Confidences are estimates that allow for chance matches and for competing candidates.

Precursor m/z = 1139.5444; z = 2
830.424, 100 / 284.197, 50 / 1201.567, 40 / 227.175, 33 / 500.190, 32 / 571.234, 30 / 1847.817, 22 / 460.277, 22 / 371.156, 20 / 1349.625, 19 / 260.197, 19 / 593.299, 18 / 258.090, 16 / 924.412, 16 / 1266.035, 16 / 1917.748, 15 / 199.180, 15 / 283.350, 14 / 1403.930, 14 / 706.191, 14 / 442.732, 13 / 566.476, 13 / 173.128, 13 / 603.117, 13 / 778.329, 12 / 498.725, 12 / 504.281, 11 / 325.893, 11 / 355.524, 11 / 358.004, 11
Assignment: ILGFPC[Carbamidomethyl]NQFGGQEPGTDAEIK, probable
Modified residues: carbamidomethylation on C6
Formula: C100H152N26O33S
Monoisotopic mass: 2277.0736 Da
Share of listed intensity explained: 64%
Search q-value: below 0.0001
Species: Dicentrarchus labrax
Assignments: a2 (199.180), b2 (227.175), internal PC[Carbamidomethyl] (258.090), y2 (260.197), b3 (284.197), internal PGTD (371.156), y4 (460.277), internal PC[Carbamidomethyl]NQ (500.190), internal PGTDAE (571.234), y8 (830.424), y17(2+) (924.412), y12 (1201.567), y17 (1847.817)

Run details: The specimen is from Dicentrarchus labrax. Sample conditions: material: liver; time: 85 days of feeding. The digesting enzyme was trypsin. The mass spectrometer used for acquisition was Q Exactive.